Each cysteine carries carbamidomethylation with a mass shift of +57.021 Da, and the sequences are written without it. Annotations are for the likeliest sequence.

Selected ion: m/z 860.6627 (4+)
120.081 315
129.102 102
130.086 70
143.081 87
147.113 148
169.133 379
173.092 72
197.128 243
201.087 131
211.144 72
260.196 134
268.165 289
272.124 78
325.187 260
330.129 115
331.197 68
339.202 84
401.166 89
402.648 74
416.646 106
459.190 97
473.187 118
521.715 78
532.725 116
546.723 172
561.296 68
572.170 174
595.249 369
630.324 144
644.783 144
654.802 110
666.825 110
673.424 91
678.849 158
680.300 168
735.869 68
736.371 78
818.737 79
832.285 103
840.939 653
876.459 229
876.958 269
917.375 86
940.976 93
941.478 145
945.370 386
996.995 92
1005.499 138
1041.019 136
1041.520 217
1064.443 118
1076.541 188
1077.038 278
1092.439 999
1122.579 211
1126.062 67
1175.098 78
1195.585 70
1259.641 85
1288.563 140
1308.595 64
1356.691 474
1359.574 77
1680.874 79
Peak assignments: 147.113 [y1+ +K], 260.196 [y2+ +I], 673.424 [y6+], 1122.579 [y10+], 1259.641 [y11+ +H], 630.324 [y11++], 1356.691 [y12+ +P], 678.849 [y12++], 735.869 [y13++ +N], 1680.874 [y15+ +PL], 840.939 [y15++], 876.459 [y16++ +A], 940.976 [y17++ +E], 1005.499 [y18++ +E], 1041.019 [y19++ +A], 1076.541 [y20++ +A], 1126.062 [y21++ +V], 572.170 [b4+], 832.285 [b6+ +PY], 416.646 [b6++], 945.370 [b7+ +L], 473.187 [b7++], 1092.439 [b8+ +F], 546.723 [b8++], 595.249 [b9++ +P], 1288.563 [b10+ +V], 644.783 [b10++], 680.300 [b11++ +A], 129.102 [y1-H2O+], 130.086 [y1-NH3+], 996.995 [y18-NH3++], 917.375 [a7+], 1064.443 [a8+], 143.081 [int. AA], 169.133 [int. PV-CO], 173.092 [int. AE-CO], 197.128 [int. PV], 201.087 [int. AE], 211.144 [int. PL], 268.165 [int. PVA], 272.124 [int. AAE], 325.187 [int. PLN], 330.129 [int. AEE], 339.202 [int. PVAA], 401.166 [int. AAEE], 120.081 [Imm-F], 736.371 [y13++ M+1], 876.958 [y16++ M+1], 941.478 [y17++ M+1], 1041.520 [y19++ M+1], 1077.038 [y20++ M+1]
Putative peptide: CCNHPYLFPVAAEEAPLNPHGNYDTQALIK 99%
Modified residues: only the fixed ones
Elemental formula: C153H227N41O46S2
Theoretical neutral mass: 3438.6125 Da
Mass error: +2.7 ppm
Intensity explained: 90%
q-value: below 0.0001
Species: Trichoplusia ni
Precursor neutral mass: 3438.622 Da
Order not shown by the fragments: C1-H4, P5-Y6, P16-L17, G21-D24, T25-L28

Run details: The sample is from Trichoplusia ni. Conditions of this sample: strain: High Five cells; material: purified recombinant human UBR4/KCMF1/CALM1 complex with copurified insect proteins; extract: HisTrap affinity and size-exclusion purification. The protein sample was treated with trypsin for digestion. Mass spectrometer: Orbitrap Exploris 480. Fragmentation method: HCD.